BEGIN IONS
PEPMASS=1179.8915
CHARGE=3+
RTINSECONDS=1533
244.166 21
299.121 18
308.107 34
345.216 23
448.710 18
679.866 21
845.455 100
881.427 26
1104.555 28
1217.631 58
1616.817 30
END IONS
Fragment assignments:
y2	244.166
y3	345.216
y8	845.455
y10	1104.555
y11	1217.631
b2	308.107
Proposed sequence: FC[Carbamidomethyl]PTGGISADNMHSYLNLENVLC[Carbamidomethyl]VGGSWLTPK 0.60
Measured neutral mass: 3536.653 Da

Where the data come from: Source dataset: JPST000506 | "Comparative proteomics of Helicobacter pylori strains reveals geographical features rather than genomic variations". Conditions of this sample: organism: Helicobacter pylori. Protease for the digest: trypsin.